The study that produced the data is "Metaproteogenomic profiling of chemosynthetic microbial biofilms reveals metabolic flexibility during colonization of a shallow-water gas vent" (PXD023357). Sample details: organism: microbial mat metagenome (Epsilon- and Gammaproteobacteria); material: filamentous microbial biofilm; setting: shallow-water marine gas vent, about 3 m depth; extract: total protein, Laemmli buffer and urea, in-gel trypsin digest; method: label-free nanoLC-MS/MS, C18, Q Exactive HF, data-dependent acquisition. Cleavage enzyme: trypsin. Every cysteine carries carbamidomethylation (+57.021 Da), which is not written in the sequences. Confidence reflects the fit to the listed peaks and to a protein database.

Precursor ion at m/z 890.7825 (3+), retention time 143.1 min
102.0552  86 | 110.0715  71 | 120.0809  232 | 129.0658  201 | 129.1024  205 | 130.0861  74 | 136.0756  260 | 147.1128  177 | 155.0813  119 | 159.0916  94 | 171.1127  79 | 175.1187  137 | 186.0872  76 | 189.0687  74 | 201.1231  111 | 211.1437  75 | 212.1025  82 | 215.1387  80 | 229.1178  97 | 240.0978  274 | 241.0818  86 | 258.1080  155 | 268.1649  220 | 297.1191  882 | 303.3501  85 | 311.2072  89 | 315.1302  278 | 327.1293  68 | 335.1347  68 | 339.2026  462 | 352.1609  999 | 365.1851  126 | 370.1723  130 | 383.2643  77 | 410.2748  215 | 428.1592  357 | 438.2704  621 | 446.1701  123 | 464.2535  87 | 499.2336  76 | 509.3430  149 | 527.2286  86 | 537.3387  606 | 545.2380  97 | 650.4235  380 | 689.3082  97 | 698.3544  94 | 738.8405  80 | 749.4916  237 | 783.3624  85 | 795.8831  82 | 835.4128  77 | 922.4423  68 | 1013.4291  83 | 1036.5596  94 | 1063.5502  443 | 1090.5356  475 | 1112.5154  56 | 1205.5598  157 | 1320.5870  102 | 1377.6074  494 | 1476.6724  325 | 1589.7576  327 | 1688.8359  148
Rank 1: EQGMVPGLAVVIVGDDPASHAYVSMK
Est. probability: 99%
Modified residues: none | Calculated mass: 2669.3193 Da | Precursor mass error: +2.4 ppm | Share of listed intensity explained: 68% | Backbone bonds with an ion: 17 of 25 | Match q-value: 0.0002 | Neutral mass: 2669.326 Da | Residues the ladder does not order: E1-Q2, P6-V10, P17-A18, A21-Y22, S24-M25
Peak annotations:
ion	m/z
b3-H2O+	297.1191
int PGLAV	438.2704
int PGLAVV	537.3387
y13+	1377.6074
y10+	1090.5356
int PGLA	339.2026
y21++	1063.5502
b4-H2O+	428.1592
y15+	1589.7576
y14+	1476.6724
b3+	315.1302
b2-H2O+	240.0978
imm(Y)	136.0756
int PGL	268.1649
y1-H2O+	129.1024
y1+	147.1128
y11+	1205.5598
b2+	258.1080
y16+	1688.8359
y3+	365.1851
b4+	446.1701
int PG	155.0813
y12+	1320.5870
y13++	689.3082
b5+	545.2380
y6+	698.3544
y4+	464.2535
a1+	102.0552
b2-NH3+	241.0818
b5-H2O+	527.2286
y14++	738.8405
int GL	171.1127
y7+	835.4128
int LAVV	383.2643
int QG	186.0872
y1-NH3+	130.0861
int GM	189.0687
imm(H)	110.0715
y8+	922.4423